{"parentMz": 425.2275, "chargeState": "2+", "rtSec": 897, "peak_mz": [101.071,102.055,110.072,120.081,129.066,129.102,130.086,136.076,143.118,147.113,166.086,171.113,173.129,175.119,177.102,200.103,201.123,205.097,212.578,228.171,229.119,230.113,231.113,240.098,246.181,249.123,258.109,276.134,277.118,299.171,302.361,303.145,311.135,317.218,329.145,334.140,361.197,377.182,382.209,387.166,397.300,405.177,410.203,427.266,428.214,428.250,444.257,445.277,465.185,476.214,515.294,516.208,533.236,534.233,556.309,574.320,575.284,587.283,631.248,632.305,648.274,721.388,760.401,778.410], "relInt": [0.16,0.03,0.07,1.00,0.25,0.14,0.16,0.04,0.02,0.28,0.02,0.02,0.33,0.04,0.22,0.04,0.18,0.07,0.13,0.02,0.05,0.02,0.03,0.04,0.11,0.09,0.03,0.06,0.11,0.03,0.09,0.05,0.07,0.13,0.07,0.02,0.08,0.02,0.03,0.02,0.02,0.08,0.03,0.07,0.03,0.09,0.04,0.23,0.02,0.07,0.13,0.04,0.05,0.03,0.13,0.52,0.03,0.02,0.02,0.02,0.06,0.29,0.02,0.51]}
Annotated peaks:
147.113  y1 +K
246.181  y2 +V
317.218  y3 +A
445.277  y4 +Q
574.320  y5 +E
721.388  y6 +F
361.197  y6++
778.410  y7 +G
129.066  b2 +AG
276.134  b3 +F
405.177  b4 +E
533.236  b5 +Q
129.102  y1-H2O
130.086  y1-NH3
228.171  y2-H2O
427.266  y4-H2O
428.250  y4-NH3
556.309  y5-H2O
760.401  y7-H2O
387.166  b4-H2O
516.208  b5-NH3
101.071  a2
377.182  a4
143.118  int AV-CO
171.113  int AV
177.102  int GF-CO
200.103  int QA
205.097  int GF
230.113  int EQ-CO
240.098  int EQ-H2O
249.123  int FE-CO
258.109  int EQ
277.118  int FE
299.171  int QAV
311.135  int EQA-H2O
329.145  int EQA
334.140  int GFE
428.214  int EQAV
476.214  int FEQA
102.055  imm(E)
120.081  imm(F)
Top hit: AGFEQAVK
Estimated probability: 99%
Monoisotopic mass: 848.4392 Da | Observed mass: 848.440 Da | Termini: one end was not made by the enzyme

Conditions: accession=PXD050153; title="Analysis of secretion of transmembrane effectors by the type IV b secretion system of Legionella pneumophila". Organism: Legionella pneumophila. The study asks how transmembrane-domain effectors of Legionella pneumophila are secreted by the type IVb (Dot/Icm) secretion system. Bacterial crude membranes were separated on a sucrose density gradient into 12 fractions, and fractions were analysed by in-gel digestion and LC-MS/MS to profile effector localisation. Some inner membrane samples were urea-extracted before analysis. Cleaved with trypsin. Fragmentation: HCD; instrument: Q Exactive.